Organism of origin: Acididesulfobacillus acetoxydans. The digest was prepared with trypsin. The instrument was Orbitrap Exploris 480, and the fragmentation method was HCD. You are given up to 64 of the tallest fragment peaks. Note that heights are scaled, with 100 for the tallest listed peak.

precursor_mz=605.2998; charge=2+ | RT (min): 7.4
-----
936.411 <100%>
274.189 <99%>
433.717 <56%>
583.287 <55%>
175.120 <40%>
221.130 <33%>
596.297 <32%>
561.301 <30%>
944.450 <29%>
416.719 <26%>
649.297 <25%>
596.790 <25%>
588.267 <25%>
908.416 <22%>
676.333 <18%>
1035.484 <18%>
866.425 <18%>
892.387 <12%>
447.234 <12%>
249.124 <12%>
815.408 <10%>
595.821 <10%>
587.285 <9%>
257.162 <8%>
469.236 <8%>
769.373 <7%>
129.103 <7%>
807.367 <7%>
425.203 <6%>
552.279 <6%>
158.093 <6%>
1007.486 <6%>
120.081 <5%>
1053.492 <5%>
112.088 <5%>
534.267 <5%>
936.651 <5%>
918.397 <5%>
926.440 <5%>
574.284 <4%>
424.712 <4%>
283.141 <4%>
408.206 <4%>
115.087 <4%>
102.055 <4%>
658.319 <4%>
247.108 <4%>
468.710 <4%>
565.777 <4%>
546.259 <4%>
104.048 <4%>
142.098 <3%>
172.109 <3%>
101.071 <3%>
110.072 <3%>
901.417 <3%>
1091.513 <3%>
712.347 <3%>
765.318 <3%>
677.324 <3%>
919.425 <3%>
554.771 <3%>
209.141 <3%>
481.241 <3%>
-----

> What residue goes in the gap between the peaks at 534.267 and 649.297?
The spacing comes out at 115.030. That corresponds to aspartate (D), residue mass 115.027.

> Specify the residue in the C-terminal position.
That is arginine (R).

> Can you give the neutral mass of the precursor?
1208.585 Da, calculated as (m/z − 1.00728) × 2.

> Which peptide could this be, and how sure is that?
TFERDGTEVR (confidence 99%)

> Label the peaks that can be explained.
102.055  imm. E
112.088  imm. R-17
120.081  imm. F
158.093  y1-17
175.120  y1
221.130  a2
249.124  b2
257.162  y2-17
274.189  y2
408.206  y7-17(2+)
416.719  y7(2+)
468.710  b8(2+)
481.241  y8(2+)
534.267  b4
546.259  y9-17(2+)
554.771  y9(2+)
561.301  y5
596.297  precursor-18(2+)
596.790  precursor-17(2+)
649.297  b5
658.319  y6-18
676.333  y6
807.367  b7
815.408  y7-17
908.416  a8
918.397  b8-18
936.411  b8
944.450  y8-17
1007.486  a9
1035.484  b9
1091.513  y9-17

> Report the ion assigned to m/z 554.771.
What appears at m/z 554.771 is y9(2+), namely the last 9 residues (FERDGTEVR), charge 2+.

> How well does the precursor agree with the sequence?
Theoretical m/z 605.2966; mass error +5.4 ppm.

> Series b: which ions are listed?
b2, b4, b5, b7, b8 and b9.

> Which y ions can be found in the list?
y1, y2, y5, y6, y7, y8 and y9.